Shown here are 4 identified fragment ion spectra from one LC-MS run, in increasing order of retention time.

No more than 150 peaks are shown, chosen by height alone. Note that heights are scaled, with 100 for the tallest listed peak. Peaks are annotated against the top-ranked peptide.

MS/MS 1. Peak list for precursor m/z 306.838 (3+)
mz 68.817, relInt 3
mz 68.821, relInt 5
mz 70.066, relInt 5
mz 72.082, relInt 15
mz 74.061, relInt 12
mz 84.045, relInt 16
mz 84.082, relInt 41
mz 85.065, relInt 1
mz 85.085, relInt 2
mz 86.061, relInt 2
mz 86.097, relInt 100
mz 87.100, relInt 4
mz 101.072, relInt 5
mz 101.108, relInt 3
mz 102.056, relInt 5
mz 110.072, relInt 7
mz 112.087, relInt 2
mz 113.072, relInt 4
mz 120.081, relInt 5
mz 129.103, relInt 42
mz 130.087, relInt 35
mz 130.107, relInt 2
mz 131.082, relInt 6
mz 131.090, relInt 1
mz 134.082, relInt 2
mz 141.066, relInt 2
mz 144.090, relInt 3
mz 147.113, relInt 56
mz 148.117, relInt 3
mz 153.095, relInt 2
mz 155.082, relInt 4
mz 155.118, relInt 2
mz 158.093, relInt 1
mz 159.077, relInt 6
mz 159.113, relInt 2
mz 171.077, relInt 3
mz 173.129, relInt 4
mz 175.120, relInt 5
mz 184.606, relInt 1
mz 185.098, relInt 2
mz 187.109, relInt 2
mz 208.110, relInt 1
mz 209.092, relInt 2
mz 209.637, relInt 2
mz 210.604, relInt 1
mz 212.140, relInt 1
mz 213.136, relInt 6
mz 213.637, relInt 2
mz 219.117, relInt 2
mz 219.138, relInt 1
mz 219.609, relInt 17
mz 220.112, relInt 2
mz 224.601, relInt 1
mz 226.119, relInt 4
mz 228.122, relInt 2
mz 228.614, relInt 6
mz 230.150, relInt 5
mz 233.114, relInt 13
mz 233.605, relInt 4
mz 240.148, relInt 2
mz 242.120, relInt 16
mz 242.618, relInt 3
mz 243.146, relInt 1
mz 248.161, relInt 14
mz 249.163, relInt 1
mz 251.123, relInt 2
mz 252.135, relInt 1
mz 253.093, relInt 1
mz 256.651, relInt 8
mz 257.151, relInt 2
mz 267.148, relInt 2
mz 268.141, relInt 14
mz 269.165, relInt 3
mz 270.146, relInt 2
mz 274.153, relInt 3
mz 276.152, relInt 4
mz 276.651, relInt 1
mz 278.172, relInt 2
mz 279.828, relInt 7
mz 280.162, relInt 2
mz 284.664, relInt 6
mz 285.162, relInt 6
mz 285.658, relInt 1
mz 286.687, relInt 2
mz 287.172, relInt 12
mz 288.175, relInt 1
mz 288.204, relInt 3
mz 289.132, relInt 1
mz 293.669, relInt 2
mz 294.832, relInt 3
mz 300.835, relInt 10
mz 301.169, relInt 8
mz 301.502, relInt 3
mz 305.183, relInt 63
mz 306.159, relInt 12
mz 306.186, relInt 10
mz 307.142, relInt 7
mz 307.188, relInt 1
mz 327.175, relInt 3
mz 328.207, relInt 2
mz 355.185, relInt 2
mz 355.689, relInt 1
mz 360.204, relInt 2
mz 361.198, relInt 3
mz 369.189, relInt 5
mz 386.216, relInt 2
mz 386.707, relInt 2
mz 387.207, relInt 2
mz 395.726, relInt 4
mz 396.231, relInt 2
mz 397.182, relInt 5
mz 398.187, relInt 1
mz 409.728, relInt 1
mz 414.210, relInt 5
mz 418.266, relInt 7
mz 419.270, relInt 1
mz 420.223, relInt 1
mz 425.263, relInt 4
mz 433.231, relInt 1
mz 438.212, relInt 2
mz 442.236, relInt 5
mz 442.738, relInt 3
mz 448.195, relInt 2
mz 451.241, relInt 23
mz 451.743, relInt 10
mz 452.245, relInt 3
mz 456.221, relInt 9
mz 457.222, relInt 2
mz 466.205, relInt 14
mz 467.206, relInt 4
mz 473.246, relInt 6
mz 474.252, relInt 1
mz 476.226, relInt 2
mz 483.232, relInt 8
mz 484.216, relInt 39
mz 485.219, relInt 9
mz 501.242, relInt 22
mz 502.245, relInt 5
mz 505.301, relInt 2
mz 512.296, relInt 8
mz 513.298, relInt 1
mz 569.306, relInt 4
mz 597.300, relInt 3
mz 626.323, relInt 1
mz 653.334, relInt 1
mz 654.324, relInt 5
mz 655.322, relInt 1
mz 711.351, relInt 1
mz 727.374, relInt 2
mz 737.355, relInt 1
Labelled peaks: y_1 (147.11), y_1++ (74.06), y_2 (248.16), y_3 (305.18), y_3++ (153.10), y_4 (418.27), y_4++ (209.64), y_5 (505.30), y_7++ (395.73), b_3 (414.21), b_4 (501.24), b_4++ (251.12), y_1-H2O (129.10), y_1-NH3 (130.09), y_2-H2O (230.15), y_3-H2O (287.17), y_3-H2O++ (144.09), b_2-NH3 (268.14), b_2-H2O++ (134.08), b_3-NH3 (397.18), b_4-H2O (483.23), b_4-NH3 (484.22), b_4-H2O++ (242.12), b_5-NH3 (597.30), b_6-H2O (653.33), b_6-NH3 (654.32), b_6-H2O++ (327.18), a_1 (101.07), a_3 (386.22), a_4 (473.25), precursor-H2O+++ (300.84), int GT-CO (131.08), int GT-H2O (141.07), int GT (159.08), immonium E-H2O (84.05), immonium K-NH3 (84.08), immonium L/I (86.10), immonium K (101.11), immonium E (102.06), immonium R-NH3 (112.09), immonium K-NH3 13C (85.09), immonium L/I 13C (87.10), y_1-H2O 13C (130.11), y_1-NH3 13C (131.09), y_1 13C (148.12), y_2 13C (249.16), y_3-H2O 13C (288.18), precursor-H2O+++ 13C (301.17), precursor-H2O+++ 13C2 (301.50), y_3 13C (306.19), y_3 13C2 (307.19), y_7++ 13C (396.23), b_3-NH3 13C (398.19), y_4 13C (419.27), a_4 13C (474.25), b_4-NH3 13C (485.22), b_4 13C (502.25), b_6-NH3 13C (655.32)
Call: QRESLGTK (99%)
Elemental formula: C37H67N13O14
Organism: Mus musculus
Order taken from the database: R2-E3

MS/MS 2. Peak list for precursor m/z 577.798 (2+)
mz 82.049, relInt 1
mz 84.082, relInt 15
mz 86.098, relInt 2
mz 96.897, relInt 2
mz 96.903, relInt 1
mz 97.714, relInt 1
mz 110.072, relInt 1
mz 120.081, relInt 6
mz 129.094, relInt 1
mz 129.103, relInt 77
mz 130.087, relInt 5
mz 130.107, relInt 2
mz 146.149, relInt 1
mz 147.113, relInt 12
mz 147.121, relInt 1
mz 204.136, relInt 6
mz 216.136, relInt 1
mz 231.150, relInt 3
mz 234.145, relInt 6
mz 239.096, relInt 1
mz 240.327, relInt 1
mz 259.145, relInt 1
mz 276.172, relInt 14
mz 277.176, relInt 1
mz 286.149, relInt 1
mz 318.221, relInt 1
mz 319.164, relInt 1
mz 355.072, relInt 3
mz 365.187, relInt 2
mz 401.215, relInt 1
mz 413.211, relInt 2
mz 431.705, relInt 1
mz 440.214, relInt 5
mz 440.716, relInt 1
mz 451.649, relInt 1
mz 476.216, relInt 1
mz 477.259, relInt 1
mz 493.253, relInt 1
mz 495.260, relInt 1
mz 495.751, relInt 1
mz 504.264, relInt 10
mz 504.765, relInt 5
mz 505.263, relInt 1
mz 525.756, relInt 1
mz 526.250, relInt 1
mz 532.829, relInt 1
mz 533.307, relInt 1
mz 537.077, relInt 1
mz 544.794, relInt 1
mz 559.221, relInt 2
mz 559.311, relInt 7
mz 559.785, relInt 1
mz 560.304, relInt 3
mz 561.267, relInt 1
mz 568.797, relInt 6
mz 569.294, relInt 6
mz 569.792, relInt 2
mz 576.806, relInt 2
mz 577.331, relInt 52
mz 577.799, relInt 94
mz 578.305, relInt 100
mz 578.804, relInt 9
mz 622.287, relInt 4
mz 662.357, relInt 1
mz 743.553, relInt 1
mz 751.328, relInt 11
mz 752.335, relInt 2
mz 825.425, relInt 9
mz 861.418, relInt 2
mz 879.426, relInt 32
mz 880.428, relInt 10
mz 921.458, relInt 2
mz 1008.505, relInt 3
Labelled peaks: y_1 (147.11), y_2 (234.15), y_3 (365.19), y_4 (493.25), y_5 (622.29), y_6 (751.33), y_7 (879.43), y_7++ (440.21), y_8++ (504.26), b_2 (276.17), b_4 (533.31), b_5 (662.36), b_7 (921.46), y_1-H2O (129.10), y_1-NH3 (130.09), y_2-H2O (216.14), y_4-NH3 (476.22), y_7-H2O (861.42), y_7-NH3++ (431.71), y_8-H2O++ (495.26), y_8-NH3++ (495.75), b_2-NH3 (259.15), precursor-H2O++ (568.80), precursor-NH3++ (569.29), precursor++ (577.80), immonium K-NH3 (84.08), immonium F (120.08), y_1-H2O 13C (130.11), b_2 13C (277.18), y_7++ 13C (440.72), y_8++ 13C (504.77), y_8++ 13C2 (505.26), precursor-NH3++ 13C (569.79), precursor++ 13C (578.31), precursor++ 13C2 (578.80), y_6 13C (752.34), y_7 13C (880.43)
Call: FKKEEQMSK (99%)
Elemental formula: C50H83N13O16S
Order taken from the database: none

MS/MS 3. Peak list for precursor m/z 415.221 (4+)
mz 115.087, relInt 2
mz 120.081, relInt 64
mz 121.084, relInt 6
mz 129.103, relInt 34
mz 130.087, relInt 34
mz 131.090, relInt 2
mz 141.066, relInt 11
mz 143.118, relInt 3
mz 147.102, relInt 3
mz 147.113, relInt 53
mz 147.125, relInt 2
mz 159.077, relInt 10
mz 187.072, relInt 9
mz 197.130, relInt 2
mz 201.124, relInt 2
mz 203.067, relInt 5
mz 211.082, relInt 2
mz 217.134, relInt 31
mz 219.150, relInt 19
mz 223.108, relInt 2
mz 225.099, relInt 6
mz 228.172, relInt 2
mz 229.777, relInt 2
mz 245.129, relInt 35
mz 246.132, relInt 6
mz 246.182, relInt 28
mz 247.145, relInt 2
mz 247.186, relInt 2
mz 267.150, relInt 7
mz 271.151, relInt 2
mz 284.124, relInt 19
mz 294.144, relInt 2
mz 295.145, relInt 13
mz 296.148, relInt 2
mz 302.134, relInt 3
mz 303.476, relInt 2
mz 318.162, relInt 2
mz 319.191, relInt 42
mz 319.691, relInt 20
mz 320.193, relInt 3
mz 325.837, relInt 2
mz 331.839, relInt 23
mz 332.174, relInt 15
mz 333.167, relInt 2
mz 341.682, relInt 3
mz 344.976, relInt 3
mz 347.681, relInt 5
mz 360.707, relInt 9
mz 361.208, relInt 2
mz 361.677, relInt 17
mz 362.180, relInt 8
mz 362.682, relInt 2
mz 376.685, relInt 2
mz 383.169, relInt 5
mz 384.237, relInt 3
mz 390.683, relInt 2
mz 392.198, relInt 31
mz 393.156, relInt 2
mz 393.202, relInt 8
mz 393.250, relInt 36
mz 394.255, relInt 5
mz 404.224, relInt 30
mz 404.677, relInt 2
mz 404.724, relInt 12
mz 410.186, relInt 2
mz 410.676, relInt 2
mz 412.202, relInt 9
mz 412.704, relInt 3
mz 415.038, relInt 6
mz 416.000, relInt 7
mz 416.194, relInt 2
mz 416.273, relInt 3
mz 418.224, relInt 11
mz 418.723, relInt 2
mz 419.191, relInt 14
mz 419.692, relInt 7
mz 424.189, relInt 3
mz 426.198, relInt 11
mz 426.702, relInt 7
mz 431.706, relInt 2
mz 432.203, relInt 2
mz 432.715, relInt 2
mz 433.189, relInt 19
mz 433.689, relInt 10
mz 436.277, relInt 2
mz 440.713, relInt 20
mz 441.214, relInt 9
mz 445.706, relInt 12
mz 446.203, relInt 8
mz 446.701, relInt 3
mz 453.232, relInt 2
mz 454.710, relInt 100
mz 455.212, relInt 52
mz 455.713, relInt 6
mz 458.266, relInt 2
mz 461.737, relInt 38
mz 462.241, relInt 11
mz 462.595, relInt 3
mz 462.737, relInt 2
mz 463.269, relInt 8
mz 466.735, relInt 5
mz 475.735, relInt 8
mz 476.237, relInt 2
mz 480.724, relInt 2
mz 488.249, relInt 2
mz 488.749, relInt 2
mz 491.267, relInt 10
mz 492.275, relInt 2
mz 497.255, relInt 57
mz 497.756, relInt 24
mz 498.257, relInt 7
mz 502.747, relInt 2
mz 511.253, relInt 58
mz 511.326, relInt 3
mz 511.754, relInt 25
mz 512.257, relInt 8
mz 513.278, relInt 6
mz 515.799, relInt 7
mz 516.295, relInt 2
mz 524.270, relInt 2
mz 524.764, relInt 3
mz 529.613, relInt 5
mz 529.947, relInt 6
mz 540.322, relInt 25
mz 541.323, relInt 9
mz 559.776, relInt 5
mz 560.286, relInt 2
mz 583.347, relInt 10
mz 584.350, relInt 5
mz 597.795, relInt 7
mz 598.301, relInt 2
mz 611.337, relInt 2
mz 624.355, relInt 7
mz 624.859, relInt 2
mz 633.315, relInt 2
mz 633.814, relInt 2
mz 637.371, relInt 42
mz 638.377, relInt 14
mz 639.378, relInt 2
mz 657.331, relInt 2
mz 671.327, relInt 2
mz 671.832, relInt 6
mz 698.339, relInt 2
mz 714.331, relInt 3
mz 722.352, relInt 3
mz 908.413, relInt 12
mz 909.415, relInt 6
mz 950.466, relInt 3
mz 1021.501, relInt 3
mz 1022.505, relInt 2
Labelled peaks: y_1 (147.11), y_2 (246.18), y_3 (393.25), y_3++ (197.13), y_4 (540.32), y_5 (637.37), y_5++ (319.19), y_10++ (624.36), y_12+++ (491.27), y_13+++ (529.61), b_2 (187.07), b_6 (714.33), b_7++ (426.20), b_8 (908.41), b_8++ (454.71), b_8+++ (303.48), b_9 (1021.50), b_9++ (511.25), b_10++ (559.78), b_11++ (633.32), y_1-H2O (129.10), y_1-NH3 (130.09), y_2-H2O (228.17), b_4-H2O (393.16), b_8-H2O++ (445.71), b_12-NH3++ (698.34), a_2 (159.08), int DS (203.07), int PF-CO (217.13), int FV-CO (219.15), int SH (225.10), int PF (245.13), int FV (247.15), int FF-CO (267.15), int FF (295.15), int PFF (392.20), int FRHG (498.26), immonium F (120.08), immonium F 13C (121.08), y_1-NH3 13C (131.09), int PF 13C (246.13), y_2 13C (247.19), int FF 13C (296.15), y_5++ 13C (319.69), y_5++ 13C2 (320.19), int PFF 13C (393.20), y_3 13C (394.26), b_7++ 13C (426.70), b_8-H2O++ 13C (446.20), b_8-H2O++ 13C2 (446.70), b_8++ 13C (455.21), b_8++ 13C2 (455.71), b_9++ 13C (511.75), b_9++ 13C2 (512.26), y_13+++ 13C (529.95), y_4 13C (541.32), y_10++ 13C (624.86), b_11++ 13C (633.81), y_5 13C (638.38), y_5 13C2 (639.38), b_8 13C (909.42), b_9 13C (1022.51)
Call: ADSHFRHGIPFFVK (99%)
Elemental formula: C79H112N22O18
Order taken from the database: S3-H4, F5-R6

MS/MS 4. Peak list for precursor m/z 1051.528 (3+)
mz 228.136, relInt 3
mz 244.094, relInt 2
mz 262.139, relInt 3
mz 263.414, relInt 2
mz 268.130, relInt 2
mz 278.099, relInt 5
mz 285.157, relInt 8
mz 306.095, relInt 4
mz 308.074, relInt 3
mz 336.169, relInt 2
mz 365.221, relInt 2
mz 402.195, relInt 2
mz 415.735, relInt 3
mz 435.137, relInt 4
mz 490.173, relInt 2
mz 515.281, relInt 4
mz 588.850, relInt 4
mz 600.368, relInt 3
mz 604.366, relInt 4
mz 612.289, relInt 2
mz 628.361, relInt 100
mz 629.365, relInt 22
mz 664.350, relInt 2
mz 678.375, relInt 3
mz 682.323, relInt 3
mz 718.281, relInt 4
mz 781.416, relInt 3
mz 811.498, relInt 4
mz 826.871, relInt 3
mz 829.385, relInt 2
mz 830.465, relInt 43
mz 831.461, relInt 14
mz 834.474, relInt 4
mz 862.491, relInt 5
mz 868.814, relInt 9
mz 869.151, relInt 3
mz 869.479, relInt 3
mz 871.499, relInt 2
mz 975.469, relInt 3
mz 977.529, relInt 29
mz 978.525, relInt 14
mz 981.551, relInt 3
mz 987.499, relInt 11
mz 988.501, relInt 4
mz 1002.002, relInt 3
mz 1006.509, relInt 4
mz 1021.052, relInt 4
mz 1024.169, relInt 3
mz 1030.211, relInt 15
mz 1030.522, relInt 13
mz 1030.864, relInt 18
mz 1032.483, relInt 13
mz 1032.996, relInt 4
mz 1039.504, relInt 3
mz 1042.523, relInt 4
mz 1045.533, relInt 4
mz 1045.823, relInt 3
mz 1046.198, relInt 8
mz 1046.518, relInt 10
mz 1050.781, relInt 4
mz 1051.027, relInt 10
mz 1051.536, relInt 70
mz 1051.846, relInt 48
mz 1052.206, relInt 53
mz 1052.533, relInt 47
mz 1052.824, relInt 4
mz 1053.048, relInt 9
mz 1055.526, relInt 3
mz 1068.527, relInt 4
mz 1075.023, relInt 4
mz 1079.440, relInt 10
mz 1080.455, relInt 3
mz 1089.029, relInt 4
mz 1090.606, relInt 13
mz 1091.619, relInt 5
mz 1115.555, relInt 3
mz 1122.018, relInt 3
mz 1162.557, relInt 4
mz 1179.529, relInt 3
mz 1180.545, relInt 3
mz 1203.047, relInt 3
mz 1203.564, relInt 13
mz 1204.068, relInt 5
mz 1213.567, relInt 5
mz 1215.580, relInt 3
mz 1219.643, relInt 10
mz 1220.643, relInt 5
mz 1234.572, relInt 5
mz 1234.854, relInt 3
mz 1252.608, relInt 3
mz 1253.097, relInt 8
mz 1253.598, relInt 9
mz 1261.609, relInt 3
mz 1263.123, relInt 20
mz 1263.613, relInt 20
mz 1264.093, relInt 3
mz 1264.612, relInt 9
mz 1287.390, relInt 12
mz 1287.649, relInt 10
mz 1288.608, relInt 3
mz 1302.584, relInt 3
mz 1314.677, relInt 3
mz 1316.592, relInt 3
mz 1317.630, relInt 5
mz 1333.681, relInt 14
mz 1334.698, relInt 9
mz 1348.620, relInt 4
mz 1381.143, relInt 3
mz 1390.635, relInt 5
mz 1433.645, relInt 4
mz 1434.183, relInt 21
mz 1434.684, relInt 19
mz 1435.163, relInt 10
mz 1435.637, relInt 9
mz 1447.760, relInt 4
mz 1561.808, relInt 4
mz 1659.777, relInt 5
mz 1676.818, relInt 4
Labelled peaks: y_2 (262.14), y_5 (604.37), y_7 (830.47), y_7++ (415.74), y_8 (977.53), y_9 (1090.61), y_10 (1219.64), y_11 (1333.68), y_13 (1561.81), y_13++ (781.42), y_14 (1676.82), y_21++ (1263.12), b_3 (402.20), b_4 (515.28), b_5 (628.36), b_8 (987.50), b_9 (1115.56), b_11++ (682.32), y_14-NH3 (1659.78), y_18-NH3++ (1075.02), b_23-NH3++ (1381.14), a_5 (600.37), precursor-H2O+++ (1045.53), int NI (228.14), int DQ (244.09), b_5 13C (629.37), y_7 13C (831.46), y_8 13C (978.53), b_8 13C (988.50), y_9 13C (1091.62), y_10 13C (1220.64)
Call: MRNIIPFDQM[Oxidation]TIDDLNEIFPETKLDK (99%)
Elemental formula: C139H222N34O45S2
Organism: Mus musculus
Order taken from the database: M1-N3, P6-D8, M10-T11, D14-L15, P20-E21, T22-L24, D25-K26

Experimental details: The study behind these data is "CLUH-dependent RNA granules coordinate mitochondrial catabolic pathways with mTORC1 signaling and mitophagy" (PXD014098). The sample was sourced from Mus musculus. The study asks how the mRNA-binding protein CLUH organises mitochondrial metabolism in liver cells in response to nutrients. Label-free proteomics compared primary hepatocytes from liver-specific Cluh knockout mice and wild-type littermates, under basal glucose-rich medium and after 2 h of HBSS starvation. The peptides come from proteins digested with trypsin. Instrument: Q Exactive; fragmentation: HCD.